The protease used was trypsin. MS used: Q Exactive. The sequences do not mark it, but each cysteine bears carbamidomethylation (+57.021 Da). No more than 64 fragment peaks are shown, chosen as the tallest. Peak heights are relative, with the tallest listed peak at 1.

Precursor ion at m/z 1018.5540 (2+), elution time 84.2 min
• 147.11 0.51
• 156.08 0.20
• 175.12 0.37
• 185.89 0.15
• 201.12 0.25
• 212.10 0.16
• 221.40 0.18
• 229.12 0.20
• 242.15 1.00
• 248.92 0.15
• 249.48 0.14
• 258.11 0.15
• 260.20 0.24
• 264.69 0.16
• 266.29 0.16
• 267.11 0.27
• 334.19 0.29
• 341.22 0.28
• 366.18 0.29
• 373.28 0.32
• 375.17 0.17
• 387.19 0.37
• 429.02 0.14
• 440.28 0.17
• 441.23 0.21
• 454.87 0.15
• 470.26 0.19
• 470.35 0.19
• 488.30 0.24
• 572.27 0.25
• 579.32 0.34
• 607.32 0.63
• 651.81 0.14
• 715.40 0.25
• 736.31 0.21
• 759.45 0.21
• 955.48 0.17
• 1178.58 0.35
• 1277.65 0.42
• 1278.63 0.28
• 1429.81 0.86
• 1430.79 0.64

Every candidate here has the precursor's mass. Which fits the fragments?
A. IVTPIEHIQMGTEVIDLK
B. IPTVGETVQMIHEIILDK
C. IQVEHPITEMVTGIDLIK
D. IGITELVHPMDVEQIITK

Option C, IQVEHPITEMVTGIDLIK.

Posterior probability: 0.99
Marked peaks:
  147.11 y1
  201.12 VT internal
  229.12 VE internal
  242.15 b2
  260.20 y2
  267.11 EH internal
  341.22 b3
  366.18 VEH internal
  373.28 y3
  387.19 TGID internal
  441.23 PITE internal
  470.26 b4
  488.30 y4
  572.27 PITEM internal
  579.32 a5
  607.32 b5
  715.40 y13²⁺
  759.45 y7
  1178.58 b10
  1277.65 b11
  1429.81 y13